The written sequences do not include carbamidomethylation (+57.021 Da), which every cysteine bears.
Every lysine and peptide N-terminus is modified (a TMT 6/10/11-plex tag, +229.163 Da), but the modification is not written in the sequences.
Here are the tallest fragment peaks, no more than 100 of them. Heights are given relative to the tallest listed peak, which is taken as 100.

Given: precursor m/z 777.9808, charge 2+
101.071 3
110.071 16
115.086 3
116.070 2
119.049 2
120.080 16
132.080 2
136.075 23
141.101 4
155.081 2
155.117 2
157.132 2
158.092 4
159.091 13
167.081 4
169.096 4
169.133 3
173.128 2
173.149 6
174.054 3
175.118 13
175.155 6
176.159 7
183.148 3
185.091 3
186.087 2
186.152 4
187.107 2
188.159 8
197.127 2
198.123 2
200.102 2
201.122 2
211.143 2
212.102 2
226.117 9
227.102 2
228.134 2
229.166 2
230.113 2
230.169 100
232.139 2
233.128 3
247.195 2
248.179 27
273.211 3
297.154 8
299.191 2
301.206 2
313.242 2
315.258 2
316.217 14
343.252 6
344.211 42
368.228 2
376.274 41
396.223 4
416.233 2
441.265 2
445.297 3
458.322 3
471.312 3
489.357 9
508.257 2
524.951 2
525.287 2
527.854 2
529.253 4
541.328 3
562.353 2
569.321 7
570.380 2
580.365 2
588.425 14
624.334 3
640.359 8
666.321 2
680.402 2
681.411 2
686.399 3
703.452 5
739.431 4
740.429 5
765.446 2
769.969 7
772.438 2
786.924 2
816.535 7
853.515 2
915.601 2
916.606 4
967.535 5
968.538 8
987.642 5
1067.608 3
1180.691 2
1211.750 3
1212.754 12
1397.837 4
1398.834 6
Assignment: NPQAVLDVLK
P(correct): 99%
Calculated mass: 1553.9547 Da
Share of listed intensity explained: 45%
Cleavages seen: 9 of 9
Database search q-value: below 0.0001
Precursor neutral mass: 1553.947 Da
Peak assignments: 101.071 imm. Q, 230.169 cleaved tag, 297.154 int PQA, 316.217 a1, 344.211 b1, 376.274 y1, 396.223 int PQAV, 441.265 b2, 489.357 y2, 541.328 a3, 569.321 b3, 588.425 y3, 624.334 int PQAVLD, 640.359 b4, 703.452 y4, 739.431 b5, 816.535 y5, 915.601 y6, 967.535 b7, 1211.750 y9

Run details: The origin of the sample is Mus musculus. Recorded for this sample: material: CD4+ T cell blasts; extract: streptavidin affinity purification; mixed: p110δ-AviTag vs control pull-down, unstimulated vs TCR-stimulated. Digested with trypsin. Mass spectrometer: Q Exactive Plus. Fragmentation method: HCD.